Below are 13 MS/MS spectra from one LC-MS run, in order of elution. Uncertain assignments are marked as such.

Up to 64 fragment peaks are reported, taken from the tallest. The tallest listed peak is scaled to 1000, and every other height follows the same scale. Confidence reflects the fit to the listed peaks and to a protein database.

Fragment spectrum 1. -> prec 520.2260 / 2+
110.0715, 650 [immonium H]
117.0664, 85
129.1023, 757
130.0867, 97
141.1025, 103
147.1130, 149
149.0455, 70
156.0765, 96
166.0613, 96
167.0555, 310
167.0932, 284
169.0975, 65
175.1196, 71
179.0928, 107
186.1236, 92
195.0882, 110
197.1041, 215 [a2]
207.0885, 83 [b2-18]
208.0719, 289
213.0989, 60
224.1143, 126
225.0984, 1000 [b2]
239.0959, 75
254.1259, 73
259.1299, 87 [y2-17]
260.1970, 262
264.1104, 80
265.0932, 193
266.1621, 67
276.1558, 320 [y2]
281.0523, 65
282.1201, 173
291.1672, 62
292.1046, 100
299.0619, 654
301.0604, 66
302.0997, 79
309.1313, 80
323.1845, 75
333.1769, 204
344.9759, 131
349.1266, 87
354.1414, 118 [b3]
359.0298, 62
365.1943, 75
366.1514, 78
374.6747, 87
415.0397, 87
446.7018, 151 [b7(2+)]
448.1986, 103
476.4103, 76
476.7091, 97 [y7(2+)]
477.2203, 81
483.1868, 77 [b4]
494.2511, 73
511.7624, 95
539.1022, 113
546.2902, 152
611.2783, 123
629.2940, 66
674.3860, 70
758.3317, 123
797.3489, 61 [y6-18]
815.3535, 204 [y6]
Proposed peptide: SHEESH[+57.0215]KE - 50% / SHE[+57.0215]ESHKE - 15% / none of these - 35%

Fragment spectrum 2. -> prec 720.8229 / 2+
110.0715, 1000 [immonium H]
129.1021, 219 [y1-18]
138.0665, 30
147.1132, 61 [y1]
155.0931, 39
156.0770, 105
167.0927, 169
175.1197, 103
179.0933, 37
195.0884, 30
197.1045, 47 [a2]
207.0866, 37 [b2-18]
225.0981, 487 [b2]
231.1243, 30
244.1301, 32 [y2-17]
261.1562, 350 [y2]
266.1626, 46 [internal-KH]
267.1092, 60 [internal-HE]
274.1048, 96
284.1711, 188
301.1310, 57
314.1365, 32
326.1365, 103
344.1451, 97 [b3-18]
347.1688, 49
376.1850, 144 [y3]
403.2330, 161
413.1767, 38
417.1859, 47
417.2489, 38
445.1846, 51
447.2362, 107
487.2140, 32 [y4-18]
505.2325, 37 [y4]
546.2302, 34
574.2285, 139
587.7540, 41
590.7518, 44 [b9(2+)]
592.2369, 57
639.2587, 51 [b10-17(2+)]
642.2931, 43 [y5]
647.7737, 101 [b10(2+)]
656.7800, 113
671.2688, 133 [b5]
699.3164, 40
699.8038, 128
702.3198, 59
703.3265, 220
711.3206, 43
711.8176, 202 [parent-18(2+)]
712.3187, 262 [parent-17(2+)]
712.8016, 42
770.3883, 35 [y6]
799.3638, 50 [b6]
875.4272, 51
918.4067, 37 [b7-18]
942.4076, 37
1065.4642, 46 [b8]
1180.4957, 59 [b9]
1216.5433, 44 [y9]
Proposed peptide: HSHH[+57.0215]DKHEDNK - 60% / HSH[+57.0215]HDKHEDNK - 5% / HSHHD[+57.0215]KHEDNK - 5% / none of these - 30%

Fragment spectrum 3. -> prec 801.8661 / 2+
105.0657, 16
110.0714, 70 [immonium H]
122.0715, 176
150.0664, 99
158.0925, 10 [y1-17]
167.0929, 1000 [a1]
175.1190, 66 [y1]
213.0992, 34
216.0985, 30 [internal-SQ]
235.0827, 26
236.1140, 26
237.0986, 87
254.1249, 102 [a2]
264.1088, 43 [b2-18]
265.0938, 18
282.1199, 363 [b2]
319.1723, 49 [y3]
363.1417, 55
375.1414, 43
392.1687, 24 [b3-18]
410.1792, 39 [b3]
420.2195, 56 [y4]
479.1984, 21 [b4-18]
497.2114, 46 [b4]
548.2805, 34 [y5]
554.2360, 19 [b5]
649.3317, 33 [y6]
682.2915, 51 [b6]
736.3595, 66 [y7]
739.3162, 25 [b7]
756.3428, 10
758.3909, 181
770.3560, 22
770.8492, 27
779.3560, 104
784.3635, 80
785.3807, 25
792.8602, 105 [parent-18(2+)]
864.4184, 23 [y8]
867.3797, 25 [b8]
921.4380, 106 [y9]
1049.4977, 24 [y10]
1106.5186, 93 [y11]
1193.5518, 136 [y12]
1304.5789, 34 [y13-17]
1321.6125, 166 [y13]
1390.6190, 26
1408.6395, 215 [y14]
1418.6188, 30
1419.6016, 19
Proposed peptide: H[+57.0215]SQSGQGQSTQTGSR - 60% / [+57.0215]-HSQSGQGQSTQTGSR - 30%

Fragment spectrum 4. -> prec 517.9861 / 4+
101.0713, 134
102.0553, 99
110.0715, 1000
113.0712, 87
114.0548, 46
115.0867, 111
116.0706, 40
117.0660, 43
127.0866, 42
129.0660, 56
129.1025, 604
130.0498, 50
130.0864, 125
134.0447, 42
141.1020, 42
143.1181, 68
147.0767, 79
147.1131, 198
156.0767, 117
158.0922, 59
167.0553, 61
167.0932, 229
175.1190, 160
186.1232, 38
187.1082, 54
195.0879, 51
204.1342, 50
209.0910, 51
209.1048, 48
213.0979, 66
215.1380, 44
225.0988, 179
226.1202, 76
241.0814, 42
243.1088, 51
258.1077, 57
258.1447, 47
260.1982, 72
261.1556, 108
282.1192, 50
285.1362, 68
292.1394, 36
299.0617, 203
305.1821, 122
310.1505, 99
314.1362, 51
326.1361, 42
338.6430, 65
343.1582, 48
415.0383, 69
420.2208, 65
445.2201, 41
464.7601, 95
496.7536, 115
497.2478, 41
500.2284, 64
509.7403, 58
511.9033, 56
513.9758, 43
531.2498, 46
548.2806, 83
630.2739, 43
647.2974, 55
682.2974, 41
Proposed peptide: no confident match

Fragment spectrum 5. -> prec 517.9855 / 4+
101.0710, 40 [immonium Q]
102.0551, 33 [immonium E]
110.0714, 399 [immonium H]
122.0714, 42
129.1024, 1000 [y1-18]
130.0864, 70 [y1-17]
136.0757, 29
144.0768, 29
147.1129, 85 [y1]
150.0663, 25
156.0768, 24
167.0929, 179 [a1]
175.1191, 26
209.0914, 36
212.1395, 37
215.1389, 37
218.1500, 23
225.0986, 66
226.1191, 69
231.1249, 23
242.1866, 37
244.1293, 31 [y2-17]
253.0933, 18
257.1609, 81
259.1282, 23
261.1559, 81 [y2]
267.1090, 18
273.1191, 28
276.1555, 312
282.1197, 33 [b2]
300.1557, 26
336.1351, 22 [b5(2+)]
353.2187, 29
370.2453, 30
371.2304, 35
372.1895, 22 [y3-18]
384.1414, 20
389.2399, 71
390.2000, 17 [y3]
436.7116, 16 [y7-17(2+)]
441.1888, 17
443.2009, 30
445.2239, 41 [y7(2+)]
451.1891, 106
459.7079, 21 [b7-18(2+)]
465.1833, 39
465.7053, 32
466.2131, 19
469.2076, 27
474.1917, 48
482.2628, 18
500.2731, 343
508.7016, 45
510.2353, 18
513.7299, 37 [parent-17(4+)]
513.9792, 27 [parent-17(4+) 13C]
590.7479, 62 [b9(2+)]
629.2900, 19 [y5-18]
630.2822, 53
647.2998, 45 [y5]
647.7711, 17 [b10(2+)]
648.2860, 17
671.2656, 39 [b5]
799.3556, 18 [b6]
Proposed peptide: [+57.0215]-HSHHDKHEDNKQEENK - 35% / H[+57.0215]SHHDKHEDNKQEENK - 10% / HSHH[+57.0215]DKHEDNKQEENK - 10% / HSH[+57.0215]HDKHEDNKQEENK - 10% / none of these - 35%

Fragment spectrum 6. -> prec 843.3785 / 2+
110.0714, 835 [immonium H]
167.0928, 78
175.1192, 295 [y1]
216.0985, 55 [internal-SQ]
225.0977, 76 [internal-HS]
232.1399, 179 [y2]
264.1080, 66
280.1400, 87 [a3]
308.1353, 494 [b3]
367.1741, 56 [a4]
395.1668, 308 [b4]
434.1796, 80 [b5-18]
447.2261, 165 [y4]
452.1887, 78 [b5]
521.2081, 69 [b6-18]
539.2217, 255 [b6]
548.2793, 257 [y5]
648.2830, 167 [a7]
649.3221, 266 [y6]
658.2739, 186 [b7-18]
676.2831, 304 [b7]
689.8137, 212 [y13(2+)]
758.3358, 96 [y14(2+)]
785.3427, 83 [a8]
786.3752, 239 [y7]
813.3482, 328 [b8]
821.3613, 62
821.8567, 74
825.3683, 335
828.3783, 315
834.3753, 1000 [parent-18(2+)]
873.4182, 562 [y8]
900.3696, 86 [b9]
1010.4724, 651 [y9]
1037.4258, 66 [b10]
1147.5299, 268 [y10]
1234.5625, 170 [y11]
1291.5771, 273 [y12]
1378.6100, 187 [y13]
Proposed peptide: [+26.0157]-SGHSGSHHSHTTSQGR - 90%
Error: +0.6 ppm
Cleavages seen: 13 of 15

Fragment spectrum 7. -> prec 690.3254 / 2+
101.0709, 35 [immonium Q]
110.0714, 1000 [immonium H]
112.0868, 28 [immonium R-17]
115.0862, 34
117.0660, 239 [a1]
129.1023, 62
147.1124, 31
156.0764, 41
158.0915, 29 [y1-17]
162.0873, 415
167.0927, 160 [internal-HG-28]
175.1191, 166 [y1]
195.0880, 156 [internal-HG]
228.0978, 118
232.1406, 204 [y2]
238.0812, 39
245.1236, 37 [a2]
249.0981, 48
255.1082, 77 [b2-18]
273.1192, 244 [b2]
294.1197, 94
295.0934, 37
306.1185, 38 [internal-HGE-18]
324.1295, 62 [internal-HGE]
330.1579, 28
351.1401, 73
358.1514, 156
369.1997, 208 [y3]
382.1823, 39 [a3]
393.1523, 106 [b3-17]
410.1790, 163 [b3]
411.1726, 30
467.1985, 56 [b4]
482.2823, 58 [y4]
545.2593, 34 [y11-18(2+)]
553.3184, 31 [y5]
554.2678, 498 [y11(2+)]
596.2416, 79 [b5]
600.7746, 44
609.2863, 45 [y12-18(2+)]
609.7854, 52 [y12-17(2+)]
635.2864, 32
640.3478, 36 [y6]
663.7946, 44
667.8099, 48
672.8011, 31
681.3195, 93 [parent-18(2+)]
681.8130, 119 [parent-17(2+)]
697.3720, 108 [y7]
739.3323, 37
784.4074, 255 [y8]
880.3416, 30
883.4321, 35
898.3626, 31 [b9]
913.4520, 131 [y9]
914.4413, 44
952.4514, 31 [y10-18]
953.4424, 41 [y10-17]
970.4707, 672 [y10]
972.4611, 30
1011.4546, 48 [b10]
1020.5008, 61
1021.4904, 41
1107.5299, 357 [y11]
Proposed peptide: [+57.0215]-SQHGESGSAIHGR - 70% / none of these - 30%

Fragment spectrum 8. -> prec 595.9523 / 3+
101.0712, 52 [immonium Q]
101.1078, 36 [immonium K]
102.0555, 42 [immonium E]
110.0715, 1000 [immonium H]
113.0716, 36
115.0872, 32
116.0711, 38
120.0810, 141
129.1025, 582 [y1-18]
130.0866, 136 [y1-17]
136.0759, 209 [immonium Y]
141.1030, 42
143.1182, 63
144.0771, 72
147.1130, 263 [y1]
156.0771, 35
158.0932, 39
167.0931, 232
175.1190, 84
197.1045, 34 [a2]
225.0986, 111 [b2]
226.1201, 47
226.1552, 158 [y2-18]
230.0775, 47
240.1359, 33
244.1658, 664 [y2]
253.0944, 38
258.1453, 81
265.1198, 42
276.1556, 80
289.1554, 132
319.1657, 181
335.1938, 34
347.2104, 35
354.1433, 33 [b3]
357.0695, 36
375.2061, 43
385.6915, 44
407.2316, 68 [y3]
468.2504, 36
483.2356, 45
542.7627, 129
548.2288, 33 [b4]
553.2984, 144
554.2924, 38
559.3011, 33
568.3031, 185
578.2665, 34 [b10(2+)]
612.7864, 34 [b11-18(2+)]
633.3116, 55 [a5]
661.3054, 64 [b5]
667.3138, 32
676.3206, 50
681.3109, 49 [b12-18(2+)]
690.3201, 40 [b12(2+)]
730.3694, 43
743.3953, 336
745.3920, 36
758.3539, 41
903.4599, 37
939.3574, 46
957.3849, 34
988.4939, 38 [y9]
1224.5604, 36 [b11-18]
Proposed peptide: HSEH[+57.0215]IHTQAGSHYPK - 70% / none of these - 30%

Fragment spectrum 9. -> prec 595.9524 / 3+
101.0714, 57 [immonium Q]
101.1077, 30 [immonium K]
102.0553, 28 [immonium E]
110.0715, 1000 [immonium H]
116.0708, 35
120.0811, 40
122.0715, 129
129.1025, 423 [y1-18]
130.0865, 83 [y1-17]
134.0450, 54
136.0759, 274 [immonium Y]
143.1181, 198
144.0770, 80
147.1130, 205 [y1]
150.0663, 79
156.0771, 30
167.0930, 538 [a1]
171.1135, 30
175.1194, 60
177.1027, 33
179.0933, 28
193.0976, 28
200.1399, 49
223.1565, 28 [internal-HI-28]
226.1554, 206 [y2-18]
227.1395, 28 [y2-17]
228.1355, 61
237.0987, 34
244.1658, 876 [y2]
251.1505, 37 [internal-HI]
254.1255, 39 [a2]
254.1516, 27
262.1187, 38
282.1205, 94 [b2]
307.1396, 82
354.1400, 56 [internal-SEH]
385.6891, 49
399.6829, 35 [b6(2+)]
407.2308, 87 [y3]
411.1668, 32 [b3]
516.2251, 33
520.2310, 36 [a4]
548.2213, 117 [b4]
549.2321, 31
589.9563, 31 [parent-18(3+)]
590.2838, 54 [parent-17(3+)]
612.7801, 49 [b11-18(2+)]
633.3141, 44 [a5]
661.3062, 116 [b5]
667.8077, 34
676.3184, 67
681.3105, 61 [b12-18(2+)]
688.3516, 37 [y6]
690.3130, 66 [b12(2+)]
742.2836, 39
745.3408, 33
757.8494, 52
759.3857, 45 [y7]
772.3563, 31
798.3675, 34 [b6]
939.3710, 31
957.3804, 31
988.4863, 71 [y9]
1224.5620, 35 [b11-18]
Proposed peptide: [+57.0215]-HSEHIHTQAGSHYPK - 35% / H[+57.0215]SEHIHTQAGSHYPK - 30% / none of these - 35%

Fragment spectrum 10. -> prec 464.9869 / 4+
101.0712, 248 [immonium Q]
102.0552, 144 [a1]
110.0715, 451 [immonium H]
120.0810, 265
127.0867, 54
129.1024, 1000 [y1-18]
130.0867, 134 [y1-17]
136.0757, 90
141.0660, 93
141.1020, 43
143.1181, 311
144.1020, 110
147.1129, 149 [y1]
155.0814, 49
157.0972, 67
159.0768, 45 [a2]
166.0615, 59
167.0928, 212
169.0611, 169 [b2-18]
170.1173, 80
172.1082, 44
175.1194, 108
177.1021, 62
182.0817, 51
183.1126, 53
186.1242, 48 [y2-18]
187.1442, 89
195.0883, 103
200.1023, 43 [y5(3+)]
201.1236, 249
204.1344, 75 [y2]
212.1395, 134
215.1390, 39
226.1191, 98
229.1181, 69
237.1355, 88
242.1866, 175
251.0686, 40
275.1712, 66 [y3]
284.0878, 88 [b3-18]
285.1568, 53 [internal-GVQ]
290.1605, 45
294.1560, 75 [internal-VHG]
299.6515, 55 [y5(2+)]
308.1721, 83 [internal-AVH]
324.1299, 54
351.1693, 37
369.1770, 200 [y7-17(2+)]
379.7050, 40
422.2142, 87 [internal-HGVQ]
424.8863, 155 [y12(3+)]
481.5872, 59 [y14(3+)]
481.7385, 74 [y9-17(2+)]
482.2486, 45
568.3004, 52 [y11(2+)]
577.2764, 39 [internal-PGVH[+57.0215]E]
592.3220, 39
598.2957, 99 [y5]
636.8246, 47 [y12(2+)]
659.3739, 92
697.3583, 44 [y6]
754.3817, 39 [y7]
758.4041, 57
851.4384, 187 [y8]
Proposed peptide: EGDIAVHGVQPGVH[+57.0215]EAGK - 60% / EGDIAVHGVQPGVHE[+57.0215]AGK - 15% / none of these - 25%

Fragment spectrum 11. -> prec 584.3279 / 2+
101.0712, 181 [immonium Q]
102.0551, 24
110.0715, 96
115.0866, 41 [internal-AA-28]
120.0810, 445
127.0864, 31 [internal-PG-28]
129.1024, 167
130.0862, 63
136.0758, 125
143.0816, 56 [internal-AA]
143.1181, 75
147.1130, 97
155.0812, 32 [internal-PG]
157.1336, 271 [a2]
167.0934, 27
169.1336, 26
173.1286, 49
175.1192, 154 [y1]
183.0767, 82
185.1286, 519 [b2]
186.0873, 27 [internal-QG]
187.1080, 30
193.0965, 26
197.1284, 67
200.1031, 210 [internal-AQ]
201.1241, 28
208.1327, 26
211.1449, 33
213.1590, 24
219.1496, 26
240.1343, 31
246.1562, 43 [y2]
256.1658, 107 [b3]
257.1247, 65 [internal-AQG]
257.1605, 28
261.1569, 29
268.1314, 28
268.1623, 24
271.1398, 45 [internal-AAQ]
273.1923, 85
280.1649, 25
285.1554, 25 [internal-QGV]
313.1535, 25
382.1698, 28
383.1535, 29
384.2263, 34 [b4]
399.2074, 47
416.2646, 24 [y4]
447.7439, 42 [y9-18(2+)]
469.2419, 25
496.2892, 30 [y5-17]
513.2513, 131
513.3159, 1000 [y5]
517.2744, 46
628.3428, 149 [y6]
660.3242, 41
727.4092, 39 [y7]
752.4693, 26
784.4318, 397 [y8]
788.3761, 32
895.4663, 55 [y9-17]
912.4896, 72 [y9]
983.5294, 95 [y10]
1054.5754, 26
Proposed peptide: LAAQGVDPGLAR - 99%
Error: +0.4 ppm
Cleavages seen: 9 of 11

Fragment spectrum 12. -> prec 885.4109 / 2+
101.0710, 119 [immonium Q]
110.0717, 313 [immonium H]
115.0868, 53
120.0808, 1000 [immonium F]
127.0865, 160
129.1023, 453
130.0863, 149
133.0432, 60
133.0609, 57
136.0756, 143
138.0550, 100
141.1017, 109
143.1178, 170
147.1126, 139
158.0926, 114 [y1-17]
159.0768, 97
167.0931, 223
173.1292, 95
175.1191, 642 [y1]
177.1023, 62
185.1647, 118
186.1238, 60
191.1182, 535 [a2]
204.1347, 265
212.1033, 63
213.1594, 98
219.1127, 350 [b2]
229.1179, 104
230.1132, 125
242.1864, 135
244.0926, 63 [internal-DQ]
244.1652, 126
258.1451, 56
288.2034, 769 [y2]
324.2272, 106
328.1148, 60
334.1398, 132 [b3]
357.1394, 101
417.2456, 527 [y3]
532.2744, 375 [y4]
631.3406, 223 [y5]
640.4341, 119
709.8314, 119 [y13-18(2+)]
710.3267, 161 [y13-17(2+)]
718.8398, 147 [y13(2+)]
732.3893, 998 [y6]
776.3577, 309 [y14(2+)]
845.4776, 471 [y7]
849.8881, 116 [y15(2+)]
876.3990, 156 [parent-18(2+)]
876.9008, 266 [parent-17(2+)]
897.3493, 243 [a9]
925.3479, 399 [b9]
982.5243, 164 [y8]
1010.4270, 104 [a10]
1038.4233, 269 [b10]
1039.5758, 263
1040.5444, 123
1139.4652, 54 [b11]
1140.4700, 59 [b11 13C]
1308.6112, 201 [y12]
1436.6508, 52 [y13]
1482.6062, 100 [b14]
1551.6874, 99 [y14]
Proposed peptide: AFDQD[-18.0106]GDGHITVDELR - 45% / AFDQDGD[-18.0106]GHITVDELR - 45%

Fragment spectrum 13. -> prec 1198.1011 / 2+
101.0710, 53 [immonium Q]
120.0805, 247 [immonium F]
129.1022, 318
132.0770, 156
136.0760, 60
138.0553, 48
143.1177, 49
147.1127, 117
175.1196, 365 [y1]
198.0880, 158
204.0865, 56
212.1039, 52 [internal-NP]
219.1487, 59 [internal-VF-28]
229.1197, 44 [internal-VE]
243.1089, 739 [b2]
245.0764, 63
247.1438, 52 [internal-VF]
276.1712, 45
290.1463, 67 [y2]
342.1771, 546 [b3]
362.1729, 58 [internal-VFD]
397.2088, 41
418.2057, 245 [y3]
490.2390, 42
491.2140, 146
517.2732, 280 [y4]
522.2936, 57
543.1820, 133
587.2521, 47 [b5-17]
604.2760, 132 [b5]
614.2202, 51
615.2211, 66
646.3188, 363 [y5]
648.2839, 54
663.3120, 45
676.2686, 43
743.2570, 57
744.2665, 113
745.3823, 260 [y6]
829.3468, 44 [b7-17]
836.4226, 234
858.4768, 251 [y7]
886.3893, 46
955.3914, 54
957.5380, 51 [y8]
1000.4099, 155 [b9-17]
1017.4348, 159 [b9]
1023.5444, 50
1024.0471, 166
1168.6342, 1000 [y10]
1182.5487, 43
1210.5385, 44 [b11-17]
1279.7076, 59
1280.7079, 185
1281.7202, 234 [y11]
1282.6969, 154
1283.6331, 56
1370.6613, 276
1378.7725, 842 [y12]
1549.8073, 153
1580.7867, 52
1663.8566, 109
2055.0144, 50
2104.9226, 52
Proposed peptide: [+57.0215]-GQVFDQNGNPLPNVIVEVQDR - 70% / none of these - 30%

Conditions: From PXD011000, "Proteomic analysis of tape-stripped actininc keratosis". The sample analysed here came from Homo sapiens. Recorded for this sample: material: skin stratum corneum (tape strip); clinical group: actinic keratosis lesion. Proteolysis: trypsin. The spectra come from Q Exactive, and fragmentation was by HCD.